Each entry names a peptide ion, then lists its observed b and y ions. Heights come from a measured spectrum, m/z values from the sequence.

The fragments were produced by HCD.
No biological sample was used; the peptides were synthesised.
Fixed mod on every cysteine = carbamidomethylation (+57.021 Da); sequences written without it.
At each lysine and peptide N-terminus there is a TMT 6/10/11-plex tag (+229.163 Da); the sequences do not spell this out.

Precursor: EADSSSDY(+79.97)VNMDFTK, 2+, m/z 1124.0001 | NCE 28
pico m/z 545.277, int. 100.0 "b3"
pico m/z 624.392, int. 90.0 "y3"
pico m/z 921.400, int. 41.0 "b7"
pico m/z 376.276, int. 29.0 "y1"
pico m/z 359.213, int. 27.0 "b1"
pico m/z 477.323, int. 25.0 "y2"
pico m/z 430.250, int. 19.0 "b2"
pico m/z 719.341, int. 19.0 "b5"
pico m/z 984.502, int. 18.0 "y6"
pico m/z 1326.600, int. 18.0 "y8"
pico m/z 870.459, int. 15.0 "y5"
pico m/z 632.309, int. 14.0 "b4"
pico m/z 739.419, int. 14.0 "y4"
pico m/z 1083.571, int. 13.0 "y7"
pico m/z 806.373, int. 12.0 "b6"
pico m/z 1702.723, int. 9.0 "y12"
pico m/z 1263.498, int. 8.0 "b9"

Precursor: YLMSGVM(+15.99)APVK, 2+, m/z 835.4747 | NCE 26
pico m/z 376.276, int. 100.0 "y1"
pico m/z 572.397, int. 94.7 "y3"
pico m/z 506.318, int. 64.0 "b2"
pico m/z 393.234, int. 53.3 "b1"
pico m/z 637.358, int. 50.7 "b3"
pico m/z 880.480, int. 42.7 "b6"
pico m/z 790.469, int. 38.7 "y5"
pico m/z 643.434, int. 34.7 "y4"
pico m/z 1033.591, int. 33.3 "y8"
pico m/z 1098.552, int. 32.0 "b8"
pico m/z 724.390, int. 30.7 "b4"
pico m/z 1164.632, int. 28.0 "y9"
pico m/z 1294.674, int. 24.0 "b10"
pico m/z 946.559, int. 22.7 "y7"
pico m/z 1027.515, int. 20.0 "b7"
pico m/z 1277.716, int. 18.7 "y10"
pico m/z 781.412, int. 17.3 "b5"

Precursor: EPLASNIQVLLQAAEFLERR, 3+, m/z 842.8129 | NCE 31
pico m/z 1084.613, int. 100.0 "y19²⁺"
pico m/z 359.213, int. 54.0 "b1"
pico m/z 331.220, int. 29.0 "y2"
pico m/z 360.711, int. 17.0 "y5²⁺"
pico m/z 841.462, int. 14.0 "b6"
pico m/z 1176.660, int. 14.0 "b19²⁺"
pico m/z 175.119, int. 12.0 "y1"
pico m/z 954.546, int. 9.0 "b7"
pico m/z 1181.673, int. 8.0 "b9"
pico m/z 640.387, int. 7.0 "b4"
pico m/z 979.545, int. 7.0 "y17²⁺"
pico m/z 1082.604, int. 7.0 "b8"
pico m/z 944.026, int. 5.0 "y16²⁺"
pico m/z 1294.757, int. 5.0 "b10"
pico m/z 569.350, int. 4.0 "b3"
pico m/z 991.532, int. 4.0 "y8"
pico m/z 1119.591, int. 4.0 "y9"
pico m/z 720.415, int. 3.0 "y5"
pico m/z 727.419, int. 3.0 "b5"
pico m/z 1036.087, int. 3.0 "y18²⁺"
pico m/z 1232.675, int. 3.0 "y10"
pico m/z 1407.841, int. 3.0 "b11"
pico m/z 456.266, int. 2.0 "b2"
pico m/z 460.751, int. 2.0 "y7²⁺"
pico m/z 616.841, int. 2.0 "y10²⁺"
pico m/z 722.917, int. 2.0 "y12²⁺"
pico m/z 900.510, int. 2.0 "y15²⁺"
pico m/z 920.495, int. 2.0 "y7"
pico m/z 166.114, int. 1.0 "y2²⁺"
pico m/z 496.270, int. 1.0 "y8²⁺"
pico m/z 560.299, int. 1.0 "y9²⁺"
pico m/z 673.383, int. 1.0 "y11²⁺"
pico m/z 849.458, int. 1.0 "y6"
pico m/z 1444.827, int. 1.0 "y12"
pico m/z 1807.016, int. 1.0 "b15"

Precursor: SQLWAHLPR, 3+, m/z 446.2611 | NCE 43
pico m/z 445.261, int. 100.0 "b2"
pico m/z 272.172, int. 44.0 "y2"
pico m/z 558.345, int. 40.0 "b3"
pico m/z 175.119, int. 36.0 "y1"
pico m/z 317.202, int. 36.0 "b1"
pico m/z 593.352, int. 25.0 "y5"
pico m/z 385.256, int. 22.0 "y3"
pico m/z 522.315, int. 20.0 "y4"
pico m/z 261.661, int. 12.0 "y4²⁺"
pico m/z 744.424, int. 9.0 "b4"
pico m/z 779.431, int. 5.0 "y6"
pico m/z 815.461, int. 5.0 "b5"

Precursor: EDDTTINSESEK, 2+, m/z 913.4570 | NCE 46
pico m/z 589.267, int. 100.0 "b3"
pico m/z 474.240, int. 52.0 "b2"
pico m/z 376.276, int. 32.0 "y1"
pico m/z 359.213, int. 30.0 "b1"
pico m/z 690.314, int. 28.0 "b4"
pico m/z 791.362, int. 26.0 "b5"
pico m/z 592.350, int. 18.0 "y3"
pico m/z 505.318, int. 8.0 "y2"
pico m/z 808.425, int. 7.0 "y5"
pico m/z 904.446, int. 7.0 "b6"
pico m/z 922.468, int. 7.0 "y6"
pico m/z 1018.489, int. 6.0 "b7"
pico m/z 721.393, int. 5.0 "y4"
pico m/z 1035.552, int. 2.0 "y7"
pico m/z 1105.521, int. 2.0 "b8"
pico m/z 518.280, int. 1.0 "y7²⁺"
pico m/z 1234.564, int. 1.0 "b9"

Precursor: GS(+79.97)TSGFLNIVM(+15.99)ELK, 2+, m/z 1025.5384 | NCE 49
pico m/z 376.276, int. 100.0 "y1"
pico m/z 287.192, int. 99.0 "b1"
pico m/z 489.360, int. 54.0 "y2"
pico m/z 618.402, int. 25.0 "y3"
pico m/z 846.360, int. 13.0 "b6"
pico m/z 454.190, int. 7.0 "b2"
pico m/z 1073.487, int. 6.0 "b8"